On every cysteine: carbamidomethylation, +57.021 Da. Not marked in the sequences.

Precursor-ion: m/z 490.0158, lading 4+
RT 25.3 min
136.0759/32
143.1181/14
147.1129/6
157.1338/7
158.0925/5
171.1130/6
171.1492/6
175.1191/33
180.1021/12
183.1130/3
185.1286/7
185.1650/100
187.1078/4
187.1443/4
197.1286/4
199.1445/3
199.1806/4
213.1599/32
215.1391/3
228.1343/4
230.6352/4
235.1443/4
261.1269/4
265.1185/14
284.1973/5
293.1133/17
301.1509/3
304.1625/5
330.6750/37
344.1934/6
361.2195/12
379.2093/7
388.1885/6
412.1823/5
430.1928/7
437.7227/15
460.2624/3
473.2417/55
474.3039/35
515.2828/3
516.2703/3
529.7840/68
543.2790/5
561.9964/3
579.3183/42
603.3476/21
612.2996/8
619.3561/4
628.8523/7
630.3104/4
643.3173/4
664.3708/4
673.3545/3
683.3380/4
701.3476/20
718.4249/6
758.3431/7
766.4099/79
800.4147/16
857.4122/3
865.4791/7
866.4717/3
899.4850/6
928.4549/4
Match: KGDEISAVVLAVDAERER, probability 0.99
Matched intensity: 65%
Bond coverage: 14 of 17
Measured neutral mass: 1956.034 Da
Residues whose order the peaks leave open: K1-D3, A14-E15
Peaks accounted for: 185.1650 [internal VL-CO], 529.7840 [y9²⁺], 473.2417 [y8²⁺], 579.3183 [y10²⁺], 330.6750 [y5²⁺], 175.1191 [y1], 213.1599 [internal VL], 701.3476 [b7], 800.4147 [b8], 437.7227 [y7²⁺], 143.1181 [internal AV-CO], 612.2996 [b6-H2O], 758.3431 [y6-NH3], 157.1338 [internal LA-CO], 185.1286 [internal LA], 628.8523 [y11²⁺], 430.1928 [b4], 388.1885 [y6²⁺], 171.1130 [internal AV], 899.4850 [b9], 171.1492 [internal VV-CO], 543.2790 [b5], 412.1823 [b4-H2O], 284.1973 [internal VLA], 158.0925 [y1-NH3], 304.1625 [y2], 683.3380 [b7-H2O], 643.3173 [y5-NH3], 230.6352 [y3²⁺], 630.3104 [b6], 928.4549 [y8-NH3], 664.3708 [y12²⁺], 460.2624 [y3], 515.2828 [a5], 857.4122 [y7-NH3], 673.3545 [a7], 199.1445 [internal VV], 301.1509 [b3]

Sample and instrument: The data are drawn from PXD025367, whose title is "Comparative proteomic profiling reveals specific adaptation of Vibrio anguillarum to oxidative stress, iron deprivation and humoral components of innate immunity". The sample was taken from Vibrio anguillarum. Enzyme used for proteolysis: trypsin. Fragmentation: HCD; instrument: Q Exactive.